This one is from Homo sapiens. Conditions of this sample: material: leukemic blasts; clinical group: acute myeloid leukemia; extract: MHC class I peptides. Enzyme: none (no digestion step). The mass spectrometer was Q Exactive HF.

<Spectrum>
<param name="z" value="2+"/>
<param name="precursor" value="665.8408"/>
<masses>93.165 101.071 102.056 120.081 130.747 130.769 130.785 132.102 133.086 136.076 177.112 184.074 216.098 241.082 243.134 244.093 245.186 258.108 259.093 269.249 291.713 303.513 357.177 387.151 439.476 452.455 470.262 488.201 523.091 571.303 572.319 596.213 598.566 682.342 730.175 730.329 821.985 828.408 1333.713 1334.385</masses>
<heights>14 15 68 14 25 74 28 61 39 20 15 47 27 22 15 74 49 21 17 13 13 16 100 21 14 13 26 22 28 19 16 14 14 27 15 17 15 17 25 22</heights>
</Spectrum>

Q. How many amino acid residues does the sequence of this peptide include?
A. 11 residues long.

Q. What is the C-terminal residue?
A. L/I (leucine or isoleucine).

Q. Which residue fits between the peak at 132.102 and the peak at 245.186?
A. The difference is 113.084, which corresponds to leucine or isoleucine (L/I), residue mass 113.084.

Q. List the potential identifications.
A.
* NEILTEQEELL (0.99)

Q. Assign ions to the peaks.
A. {"immonium Q": 101.071, "immonium E": 102.056, "y1": 132.102, "a2": 216.098, "b2": 244.093, "y2": 245.186, "b3": 357.177, "internal EQE": 387.151, "b4": 470.262, "internal TEQE": 488.201, "b5": 571.303, "b6-H2O": 682.342, "b7": 828.408}

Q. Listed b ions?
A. b2, b3, b4, b5 and b7.

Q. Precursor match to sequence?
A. Theoretical m/z = 665.8405, thus error = +0.5 ppm.

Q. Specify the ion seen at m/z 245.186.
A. The annotation at m/z 245.186 is y2, which stands for the last 2 residues (LL), charge 1+.

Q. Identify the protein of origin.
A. RalA-binding protein 1 (RALBP1, Q15311), residues 487 to 497.